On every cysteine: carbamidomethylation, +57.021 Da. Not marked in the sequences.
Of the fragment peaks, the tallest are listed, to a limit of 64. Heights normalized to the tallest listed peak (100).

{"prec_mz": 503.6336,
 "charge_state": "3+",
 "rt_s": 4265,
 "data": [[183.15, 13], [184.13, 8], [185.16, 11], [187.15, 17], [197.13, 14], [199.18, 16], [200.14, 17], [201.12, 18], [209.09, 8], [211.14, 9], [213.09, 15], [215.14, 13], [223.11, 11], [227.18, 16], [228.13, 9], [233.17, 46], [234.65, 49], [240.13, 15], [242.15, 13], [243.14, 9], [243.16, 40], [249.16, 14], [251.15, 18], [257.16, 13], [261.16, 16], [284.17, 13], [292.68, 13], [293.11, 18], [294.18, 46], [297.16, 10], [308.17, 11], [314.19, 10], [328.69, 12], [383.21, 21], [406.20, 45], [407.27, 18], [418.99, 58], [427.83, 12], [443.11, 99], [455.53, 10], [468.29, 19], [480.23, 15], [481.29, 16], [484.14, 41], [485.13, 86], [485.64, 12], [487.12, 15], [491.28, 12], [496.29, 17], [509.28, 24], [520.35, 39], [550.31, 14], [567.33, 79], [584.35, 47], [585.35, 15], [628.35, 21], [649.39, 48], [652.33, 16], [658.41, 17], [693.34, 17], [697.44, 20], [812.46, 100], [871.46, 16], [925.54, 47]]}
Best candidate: KN[+0.9840]RIAIYELLFK
Reliability: low
Lower-ranked matches: KNR[+0.9840]IAIYELLFK - low
The site of the modification is ambiguous.
From protein: Small ribosomal subunit protein eS10 (RPS10, P46783) | Position in protein: 6-17 | Precursor neutral mass: 1507.879 Da
Assignments (top candidate): [(294.18, "y2"), (407.27, "y3"), (520.35, "y4"), (649.39, "y5"), (812.46, "y6"), (925.54, "y7"), (257.16, "b4++"), (584.35, "b5"), (292.68, "b5++"), (697.44, "b6"), (383.21, "b3-NH3"), (496.29, "b4-NH3"), (567.33, "b5-NH3"), (406.20, "int IYE")]

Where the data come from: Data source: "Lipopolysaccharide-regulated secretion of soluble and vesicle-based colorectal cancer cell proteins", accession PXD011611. The specimen is from Homo sapiens. Recorded for this sample: health: colorectal cancer. Peptides were generated by digestion with trypsin. The peptide ions were fragmented by HCD; the mass spectrometer was Q Exactive.